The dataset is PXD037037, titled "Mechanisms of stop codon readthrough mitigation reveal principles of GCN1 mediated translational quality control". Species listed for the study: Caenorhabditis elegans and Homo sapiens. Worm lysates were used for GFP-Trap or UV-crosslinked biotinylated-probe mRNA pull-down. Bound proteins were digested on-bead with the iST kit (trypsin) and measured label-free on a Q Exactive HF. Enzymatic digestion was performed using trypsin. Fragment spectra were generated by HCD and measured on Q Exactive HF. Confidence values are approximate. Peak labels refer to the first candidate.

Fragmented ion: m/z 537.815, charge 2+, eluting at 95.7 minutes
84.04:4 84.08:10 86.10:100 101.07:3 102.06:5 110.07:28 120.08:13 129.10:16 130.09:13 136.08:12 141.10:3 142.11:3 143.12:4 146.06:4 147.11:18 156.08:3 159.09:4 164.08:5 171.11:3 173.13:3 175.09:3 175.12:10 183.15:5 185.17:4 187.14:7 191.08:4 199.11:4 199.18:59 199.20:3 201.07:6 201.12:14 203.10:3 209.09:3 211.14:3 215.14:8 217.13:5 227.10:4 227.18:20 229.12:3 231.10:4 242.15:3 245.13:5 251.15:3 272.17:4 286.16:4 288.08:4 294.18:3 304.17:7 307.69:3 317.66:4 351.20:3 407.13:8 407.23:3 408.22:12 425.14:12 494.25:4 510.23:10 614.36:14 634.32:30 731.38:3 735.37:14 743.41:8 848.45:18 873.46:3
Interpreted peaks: 147.11 = y(1), 294.18 = y(2), 351.20 = y(3), 408.22 = y(4), 634.32 = y(6), 317.66 = y(6)^2, 735.37 = y(7), 848.45 = y(8), 227.18 = b(2), 129.10 = y(1)-H2O, 130.09 = y(1)-NH3, 199.18 = a(2), 171.11 = internal-TP-CO, 187.14 = internal-IT-CO, 199.11 = internal-TP, 209.09 = internal-PE-H2O, 215.14 = internal-IT, 227.10 = internal-PE, 84.04 = imm E-H2O, 84.08 = imm K-NH3, 86.10 = imm L/I, 102.06 = imm E, 120.08 = imm F
Suggested sequence: IIITPEGGFK
How sure: 0.99
PTMs: none; Elemental formula: C51H83N11O14; Calculated mass: 1073.6121 Da; Bonds covered: 7 of 9; Source protein: DNA-directed RNA polymerase II subunit RPB1 (ama-1, P16356); Position in protein: 1312-1321; Organism: Caenorhabditis elegans; Observed mass: 1073.615 Da; Residues whose order the peaks leave open: P5-E6